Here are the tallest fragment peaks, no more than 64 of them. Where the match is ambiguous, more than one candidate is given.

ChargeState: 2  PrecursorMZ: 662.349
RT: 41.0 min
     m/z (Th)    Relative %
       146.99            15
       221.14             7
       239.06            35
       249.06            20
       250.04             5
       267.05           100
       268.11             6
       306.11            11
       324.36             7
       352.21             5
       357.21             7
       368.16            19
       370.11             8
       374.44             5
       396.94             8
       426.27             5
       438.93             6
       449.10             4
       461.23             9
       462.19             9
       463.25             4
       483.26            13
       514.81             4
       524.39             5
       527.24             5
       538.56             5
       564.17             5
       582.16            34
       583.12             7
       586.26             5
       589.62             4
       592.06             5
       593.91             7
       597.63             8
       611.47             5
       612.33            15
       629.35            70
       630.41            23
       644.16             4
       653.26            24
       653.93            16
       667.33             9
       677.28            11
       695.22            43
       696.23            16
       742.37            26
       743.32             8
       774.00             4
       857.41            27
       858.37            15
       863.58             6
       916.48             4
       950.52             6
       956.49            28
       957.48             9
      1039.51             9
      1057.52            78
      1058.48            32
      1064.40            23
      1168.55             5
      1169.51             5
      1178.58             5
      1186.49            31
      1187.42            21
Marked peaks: 146.99 y1, 461.23 y4, 629.35 y6, 742.37 y7, 857.41 y8, 956.49 y9, 1057.52 y10, 1186.49 y11, 593.91 y11(2+), 267.05 b2, 368.16 b3, 582.16 b5, 695.22 b6, 950.52 b9, 1064.40 b10, 357.21 y3-NH3, 612.33 y6-NH3, 306.11 y6-H2O(2+), 1039.51 y10-H2O, 1168.55 y11-H2O, 249.06 b2-H2O, 449.10 b4-H2O, 564.17 b5-H2O, 677.28 b6-H2O, 239.06 a2, 653.26 precursor-H2O(2+), 583.12 b5 M+1, 630.41 y6 M+1, 696.23 b6 M+1, 743.32 y7 M+1, 858.37 y8 M+1, 957.48 y9 M+1, 1058.48 y10 M+1, 1187.42 y11 M+1
Ranked matches:
* HETVDIPASNIK	confident, 99%
PTMs: none
Formula: C57H94N16O20
Calculated monoisotopic mass: 1322.6830 Da
Cleavages seen: 10 of 11
From protein: Small ribosomal subunit protein uS8 (rpsH, D6GQ58)
Taxon: Filifactor alocis
Observed mass: 1322.683 Da

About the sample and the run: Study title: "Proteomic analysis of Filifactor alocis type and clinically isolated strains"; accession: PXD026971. The biological source of the sample is Filifactor alocis. The digesting enzyme was trypsin. Instrument = Orbitrap Fusion; fragmentation = HCD. The fragment scans are low resolution (about ±0.5 m/z).